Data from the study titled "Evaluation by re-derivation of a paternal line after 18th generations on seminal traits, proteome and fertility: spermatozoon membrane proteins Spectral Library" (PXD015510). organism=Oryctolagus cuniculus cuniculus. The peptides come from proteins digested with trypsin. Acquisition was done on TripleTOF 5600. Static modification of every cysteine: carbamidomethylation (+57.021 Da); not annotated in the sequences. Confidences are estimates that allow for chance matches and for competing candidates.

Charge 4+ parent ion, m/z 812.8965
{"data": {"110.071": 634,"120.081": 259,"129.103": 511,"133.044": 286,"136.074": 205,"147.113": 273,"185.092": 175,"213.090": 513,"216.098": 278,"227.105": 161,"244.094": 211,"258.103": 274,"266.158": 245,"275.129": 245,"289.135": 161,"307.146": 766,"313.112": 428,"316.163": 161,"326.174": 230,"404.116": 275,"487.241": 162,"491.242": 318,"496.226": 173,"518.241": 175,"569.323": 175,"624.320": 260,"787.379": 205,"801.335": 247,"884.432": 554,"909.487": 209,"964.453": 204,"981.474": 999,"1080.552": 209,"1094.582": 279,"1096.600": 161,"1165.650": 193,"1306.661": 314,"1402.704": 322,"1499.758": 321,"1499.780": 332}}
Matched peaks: 981.474 is b25^3, 307.146 is y2, 110.071 is immonium H, 129.103 is y1-H2O, 1402.704 is y12, 1499.758 is y13, 133.044 is immonium C(cam), 216.098 is a2, 404.116 is b3, 147.113 is y1, 120.081 is immonium F, 801.335 is b6, 244.094 is b2, 518.241 is HHKD internal, 316.163 is PFA internal
Best hit: NECFLHHKDDKPDLPPFARPEADVLCK - 90%
Mods: only the fixed ones
Elemental formula: C143H218N40O43S2
Precursor error: +0.8 ppm
Taxon: Oryctolagus cuniculus